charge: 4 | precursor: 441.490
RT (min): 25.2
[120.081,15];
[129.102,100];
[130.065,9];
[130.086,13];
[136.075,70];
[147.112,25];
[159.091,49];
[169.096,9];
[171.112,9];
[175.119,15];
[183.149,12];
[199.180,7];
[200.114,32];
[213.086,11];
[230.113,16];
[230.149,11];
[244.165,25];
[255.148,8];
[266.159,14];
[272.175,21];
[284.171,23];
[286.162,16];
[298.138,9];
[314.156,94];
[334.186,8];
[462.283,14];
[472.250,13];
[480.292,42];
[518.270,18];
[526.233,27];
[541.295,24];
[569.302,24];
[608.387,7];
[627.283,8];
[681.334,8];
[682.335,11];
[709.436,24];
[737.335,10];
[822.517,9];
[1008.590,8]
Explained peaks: y1-H2O = 129.102 | y1-NH3 = 130.086 | y1 = 147.112 | Imm-W = 159.091 | b1 = 200.114 | PD internal = 213.086 | TQ internal = 230.113 | TK internal = 230.149 | y2-H2O = 266.159 | y2 = 284.171 | a2 = 286.162 | b2 = 314.156 | PVH internal = 334.186 | y4-H2O = 462.283 | y4 = 480.292 | b4 = 526.233 | y5 = 608.387 | b5 = 627.283 | b11-NH3²⁺ = 682.335 | y6 = 709.436 | b6-H2O = 737.335 | y7 = 822.517 | y8 = 1008.590
Putative IDs:
#1 [+43.0058]-RNPDTQWITKPVHK (probable, 90%)
Modified residues: carbamylation on the N-terminus | Calculated mass: 1761.9275 Da | Backbone bonds with an ion: 11 of 13 | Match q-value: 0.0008 | Observed mass: 1761.931 Da | Order not fixed by the main ion series: P3-D4, P11-V12

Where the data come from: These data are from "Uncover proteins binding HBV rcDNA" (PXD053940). The origin of the sample is Homo sapiens. Host proteins taking part in repair of hepatitis B virus relaxed circular DNA into cccDNA were sought with an in vitro repair system. Streptavidin beads carrying biotinylated HBV rcDNA, or beads without rcDNA as control, were incubated with HepG2-NTCP-K7 cell extract, and the bound proteins were identified by mass spectrometry. Protein digestion was performed with trypsin. Instrument = Orbitrap Exploris 480; fragmentation = HCD.